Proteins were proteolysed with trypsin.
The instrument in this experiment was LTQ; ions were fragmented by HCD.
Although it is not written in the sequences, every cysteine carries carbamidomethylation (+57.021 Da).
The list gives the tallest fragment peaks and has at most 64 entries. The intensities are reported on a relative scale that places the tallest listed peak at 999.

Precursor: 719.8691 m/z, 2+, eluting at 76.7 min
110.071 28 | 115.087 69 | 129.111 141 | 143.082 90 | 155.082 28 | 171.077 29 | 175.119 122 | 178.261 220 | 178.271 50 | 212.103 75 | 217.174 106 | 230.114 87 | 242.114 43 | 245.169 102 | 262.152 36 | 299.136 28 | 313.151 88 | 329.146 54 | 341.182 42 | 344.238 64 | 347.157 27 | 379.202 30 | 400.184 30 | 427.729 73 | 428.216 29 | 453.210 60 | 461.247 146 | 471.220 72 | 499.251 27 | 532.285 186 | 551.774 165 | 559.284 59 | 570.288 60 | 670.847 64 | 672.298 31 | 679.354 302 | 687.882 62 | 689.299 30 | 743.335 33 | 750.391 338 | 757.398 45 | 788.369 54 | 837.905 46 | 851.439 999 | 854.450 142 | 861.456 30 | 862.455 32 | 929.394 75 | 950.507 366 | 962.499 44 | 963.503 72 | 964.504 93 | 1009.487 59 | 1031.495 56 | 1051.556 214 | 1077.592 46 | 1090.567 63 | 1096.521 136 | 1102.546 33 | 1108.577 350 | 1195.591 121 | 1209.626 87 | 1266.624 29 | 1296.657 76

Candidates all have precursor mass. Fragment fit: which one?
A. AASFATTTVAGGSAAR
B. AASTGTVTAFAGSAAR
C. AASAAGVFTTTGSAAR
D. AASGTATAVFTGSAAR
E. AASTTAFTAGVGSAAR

B, peptide AASTGTVTAFAGSAAR.

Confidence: very strong
Peaks accounted for: 115.087 -> a2+, 143.082 -> b2+, 175.119 -> y1+, 212.103 -> b3-H2O+, 230.114 -> b3+, 313.151 -> b4-H2O+, 347.157 -> internal-STGT, 461.247 -> y5+, 471.220 -> b6-H2O+, 532.285 -> y6+, 570.288 -> b7-H2O+, 679.354 -> y7+, 750.391 -> y8+, 851.439 -> y9+, 950.507 -> y10+, 1051.556 -> y11+, 1090.567 -> y12-H2O+, 1108.577 -> y12+, 1209.626 -> y13+, 1296.657 -> y14+